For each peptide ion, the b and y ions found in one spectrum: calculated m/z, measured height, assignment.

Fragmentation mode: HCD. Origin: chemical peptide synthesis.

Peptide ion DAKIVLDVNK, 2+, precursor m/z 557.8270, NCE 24
• Mz 147.113 Int 115 <y1>
• Mz 187.071 Int 20 <b2>
• Mz 261.156 Int 169 <y2>
• Mz 315.166 Int 239 <b3>
• Mz 360.224 Int 321 <y3>
• Mz 378.219 Int 12 <b7++>
• Mz 428.250 Int 570 <b4>
• Mz 464.795 Int 751 <y8++>
• Mz 475.251 Int 173 <y4>
• Mz 500.314 Int 902 <y9++>
• Mz 527.319 Int 234 <b5>
• Mz 588.335 Int 402 <y5>
• Mz 640.403 Int 151 <b6>
• Mz 687.404 Int 999 <y6>
• Mz 755.430 Int 265 <b7>
• Mz 800.488 Int 939 <y7>
• Mz 854.498 Int 97 <b8>
• Mz 928.583 Int 64 <y8>
• Mz 968.541 Int 88 <b9>

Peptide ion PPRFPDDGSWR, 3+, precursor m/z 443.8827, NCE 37
• Mz 175.119 Int 592 <y1>
• Mz 176.111 Int 13 <b3++>
• Mz 195.113 Int 85 <b2>
• Mz 351.214 Int 19 <b3>
• Mz 355.685 Int 26 <b6++>
• Mz 361.198 Int 97 <y2>
• Mz 416.683 Int 36 <y7++>
• Mz 448.230 Int 55 <y3>
• Mz 490.217 Int 15 <y8++>
• Mz 498.282 Int 19 <b4>
• Mz 505.252 Int 737 <y4>
• Mz 568.268 Int 80 <y9++>
• Mz 578.265 Int 11 <b10++>
• Mz 616.794 Int 999 <y10++>
• Mz 620.279 Int 372 <y5>
• Mz 735.306 Int 84 <y6>
• Mz 832.358 Int 246 <y7>
• Mz 979.427 Int 154 <y8>

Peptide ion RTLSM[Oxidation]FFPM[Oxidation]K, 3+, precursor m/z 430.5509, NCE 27
• Mz 147.113 Int 108 <y1>
• Mz 196.104 Int 23 <y3++>
• Mz 258.156 Int 49 <b2>
• Mz 269.638 Int 26 <y4++>
• Mz 294.148 Int 303 <y2>
• Mz 303.157 Int 32 <b5++>
• Mz 343.173 Int 7 <y5++>
• Mz 371.240 Int 209 <b3>
• Mz 391.201 Int 999 <y3>
• Mz 416.690 Int 11 <y6++>
• Mz 458.272 Int 234 <b4>
• Mz 538.269 Int 214 <y4>
• Mz 605.308 Int 460 <b5>
• Mz 685.338 Int 162 <y5>
• Mz 752.376 Int 333 <b6>
• Mz 899.444 Int 19 <b7>

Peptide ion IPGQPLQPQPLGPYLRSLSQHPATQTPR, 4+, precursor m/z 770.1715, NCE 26
• Mz 175.119 Int 4 <y1>
• Mz 211.144 Int 18 <b2>
• Mz 268.166 Int 4 <b3>
• Mz 272.172 Int 2 <y2>
• Mz 385.711 Int 45 <y7++>
• Mz 396.224 Int 46 <b4>
• Mz 454.241 Int 4 <y8++>
• Mz 493.277 Int 5 <b5>
• Mz 602.326 Int 9 <y5>
• Mz 606.361 Int 7 <b6>
• Mz 617.999 Int 3 <y16+++>
• Mz 618.328 Int 5 <y11++>
• Mz 637.006 Int 4 <y17+++>
• Mz 673.363 Int 8 <y6>
• Mz 707.052 Int 27 <y19+++>
• Mz 734.420 Int 38 <b7>
• Mz 749.738 Int 4 <y20+++>
• Mz 770.416 Int 999 <y7>
• Mz 782.089 Int 45 <y21+++>
• Mz 824.775 Int 5 <y22+++>
• Mz 826.120 Int 3 <b23+++>
• Mz 894.821 Int 54 <y24+++>
• Mz 926.495 Int 13 <y16++>
• Mz 955.006 Int 17 <y17++>
• Mz 956.514 Int 7 <y26+++>
• Mz 959.531 Int 11 <b9>
• Mz 1060.074 Int 43 <y19++>
• Mz 1086.102 Int 13 <b20++>
• Mz 1154.632 Int 10 <b21++>
• Mz 1172.630 Int 24 <y21++>

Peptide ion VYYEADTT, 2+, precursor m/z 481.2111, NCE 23
• Mz 120.066 Int 101 <y1>
• Mz 221.113 Int 50 <y2>
• Mz 263.139 Int 999 <b2>
• Mz 555.245 Int 48 <b4>
• Mz 626.282 Int 46 <b5>
• Mz 699.283 Int 47 <y6>
• Mz 741.309 Int 48 <b6>
• Mz 842.357 Int 38 <b7>

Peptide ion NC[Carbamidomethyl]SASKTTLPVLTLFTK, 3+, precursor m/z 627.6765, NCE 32
• Mz 147.113 Int 365 <y1>
• Mz 248.160 Int 120 <y2>
• Mz 275.081 Int 324 <b2>
• Mz 362.113 Int 54 <b3>
• Mz 395.229 Int 151 <y3>
• Mz 411.260 Int 82 <y7++>
• Mz 425.690 Int 36 <b8++>
• Mz 459.787 Int 705 <y8++>
• Mz 508.313 Int 112 <y4>
• Mz 609.361 Int 349 <y5>
• Mz 648.277 Int 42 <b6>
• Mz 722.445 Int 684 <y6>
• Mz 749.325 Int 39 <b7>
• Mz 760.458 Int 43 <y14++>
• Mz 803.974 Int 96 <y15++>
• Mz 817.435 Int 36 <b15++>
• Mz 821.513 Int 222 <y7>
• Mz 850.372 Int 186 <b8>
• Mz 918.566 Int 999 <y8>
• Mz 963.456 Int 158 <b9>
• Mz 1132.698 Int 59 <y10>
• Mz 1233.745 Int 36 <y11>

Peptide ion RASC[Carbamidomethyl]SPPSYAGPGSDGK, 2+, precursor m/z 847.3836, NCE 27
• Mz 204.134 Int 747 <y2>
• Mz 319.161 Int 180 <y3>
• Mz 406.193 Int 171 <y4>
• Mz 560.267 Int 553 <y6>
• Mz 562.240 Int 463 <b5>
• Mz 617.289 Int 999 <y7>
• Mz 688.326 Int 356 <y8>
• Mz 745.820 Int 139 <b15++>
• Mz 843.378 Int 139 <b8>
• Mz 851.389 Int 175 <y9>
• Mz 1006.441 Int 413 <b9>
• Mz 1077.478 Int 990 <b10>
• Mz 1132.527 Int 427 <y12>
• Mz 1134.500 Int 899 <b11>
• Mz 1288.574 Int 208 <b13>
• Mz 1375.606 Int 327 <b14>
• Mz 1490.633 Int 938 <b15>
• Mz 1547.654 Int 121 <b16>

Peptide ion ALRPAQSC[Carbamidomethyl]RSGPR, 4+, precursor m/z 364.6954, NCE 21
• Mz 175.119 Int 39 <y1>
• Mz 185.128 Int 55 <b2>
• Mz 272.172 Int 46 <y2>
• Mz 319.193 Int 53 <b6++>
• Mz 341.230 Int 72 <b3>
• Mz 366.682 Int 58 <y6++>
• Mz 372.517 Int 41 <y10+++>
• Mz 410.198 Int 451 <y7++>
• Mz 424.551 Int 899 <y11+++>
• Mz 462.246 Int 999 <y12+++>
• Mz 474.227 Int 179 <y8++>
• Mz 509.319 Int 78 <b5>
• Mz 509.746 Int 87 <y9++>
• Mz 558.272 Int 42 <y10++>

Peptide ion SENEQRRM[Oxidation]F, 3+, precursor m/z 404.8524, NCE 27
• Mz 166.086 Int 40 <y1>
• Mz 217.082 Int 156 <b2>
• Mz 377.195 Int 79 <y5++>
• Mz 441.716 Int 79 <y6++>
• Mz 498.738 Int 999 <y7++>
• Mz 563.259 Int 315 <y8++>

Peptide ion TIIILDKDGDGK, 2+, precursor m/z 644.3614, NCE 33
• Mz 147.113 Int 48 <y1>
• Mz 204.134 Int 269 <y2>
• Mz 215.139 Int 999 <b2>
• Mz 319.161 Int 37 <y3>
• Mz 328.223 Int 493 <b3>
• Mz 367.669 Int 7 <y7++>
• Mz 376.183 Int 159 <y4>
• Mz 424.211 Int 77 <y8++>
• Mz 441.307 Int 122 <b4>
• Mz 480.753 Int 141 <y9++>
• Mz 491.210 Int 158 <y5>
• Mz 537.295 Int 332 <y10++>
• Mz 554.391 Int 14 <b5>
• Mz 593.838 Int 24 <y11++>
• Mz 619.305 Int 262 <y6>
• Mz 669.418 Int 7 <b6>
• Mz 734.332 Int 398 <y7>
• Mz 847.416 Int 784 <y8>
• Mz 912.540 Int 28 <b8>
• Mz 960.500 Int 648 <y9>
• Mz 1073.584 Int 546 <y10>
• Mz 1084.589 Int 83 <b10>

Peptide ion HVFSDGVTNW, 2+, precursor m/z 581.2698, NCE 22
• Mz 205.097 Int 701 <y1>
• Mz 237.135 Int 145 <b2>
• Mz 319.140 Int 612 <y2>
• Mz 322.145 Int 18 <b6++>
• Mz 371.680 Int 98 <b7++>
• Mz 384.203 Int 51 <b3>
• Mz 420.188 Int 348 <y3>
• Mz 422.203 Int 158 <b8++>
• Mz 479.225 Int 33 <b9++>
• Mz 519.256 Int 9 <y4>
• Mz 576.278 Int 12 <y5>
• Mz 586.262 Int 78 <b5>
• Mz 643.283 Int 227 <b6>
• Mz 691.305 Int 7 <y6>
• Mz 742.352 Int 999 <b7>
• Mz 778.337 Int 12 <y7>
• Mz 843.400 Int 552 <b8>
• Mz 925.405 Int 11 <y8>
• Mz 957.442 Int 681 <b9>

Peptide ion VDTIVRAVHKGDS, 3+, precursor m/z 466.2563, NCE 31
• Mz 106.050 Int 22 <y1>
• Mz 215.103 Int 207 <b2>
• Mz 221.077 Int 4 <y2>
• Mz 272.130 Int 9 <y5++>
• Mz 316.150 Int 27 <b3>
• Mz 406.193 Int 196 <y4>
• Mz 429.234 Int 6 <b4>
• Mz 435.233 Int 27 <y8++>
• Mz 484.767 Int 155 <y9++>
• Mz 541.309 Int 146 <y10++>
• Mz 543.252 Int 87 <y5>
• Mz 560.335 Int 6 <b10++>
• Mz 591.833 Int 778 <y11++>
• Mz 642.321 Int 13 <y6>
• Mz 646.359 Int 8 <b12++>
• Mz 649.347 Int 999 <y12++>
• Mz 713.358 Int 19 <y7>
• Mz 755.441 Int 64 <b7>
• Mz 869.459 Int 9 <y8>
• Mz 968.527 Int 15 <y9>

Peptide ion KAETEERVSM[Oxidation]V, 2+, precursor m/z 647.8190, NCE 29
• Mz 118.086 Int 25 <y1>
• Mz 200.139 Int 475 <b2>
• Mz 265.122 Int 195 <y2>
• Mz 329.182 Int 388 <b3>
• Mz 352.154 Int 208 <y3>
• Mz 422.712 Int 17 <b7++>
• Mz 430.230 Int 95 <b4>
• Mz 451.222 Int 46 <y4>
• Mz 472.246 Int 39 <b8++>
• Mz 515.762 Int 167 <b9++>
• Mz 559.272 Int 183 <b5>
• Mz 583.772 Int 24 <y10++>
• Mz 589.280 Int 796 <b10++>
• Mz 607.323 Int 773 <y5>
• Mz 688.315 Int 94 <b6>
• Mz 736.366 Int 341 <y6>
• Mz 844.416 Int 79 <b7>
• Mz 865.408 Int 255 <y7>
• Mz 943.484 Int 144 <b8>
• Mz 966.456 Int 554 <y8>
• Mz 1030.516 Int 95 <b9>
• Mz 1095.499 Int 751 <y9>
• Mz 1166.536 Int 999 <y10>

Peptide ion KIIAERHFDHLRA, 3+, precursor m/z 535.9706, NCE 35
• Mz 242.186 Int 59 <b2>
• Mz 246.156 Int 62 <y2>
• Mz 248.653 Int 8 <y4++>
• Mz 355.270 Int 19 <b3>
• Mz 356.229 Int 6 <b6++>
• Mz 359.240 Int 18 <y3>
• Mz 379.701 Int 9 <y6++>
• Mz 448.230 Int 32 <y7++>
• Mz 496.299 Int 362 <y4>
• Mz 498.293 Int 11 <b8++>
• Mz 526.281 Int 77 <y8++>
• Mz 555.806 Int 20 <b9++>
• Mz 590.802 Int 76 <y9++>
• Mz 611.326 Int 32 <y5>
• Mz 626.321 Int 290 <y10++>
• Mz 682.863 Int 999 <y11++>
• Mz 739.405 Int 500 <y12++>
• Mz 758.394 Int 41 <y6>
• Mz 895.453 Int 36 <y7>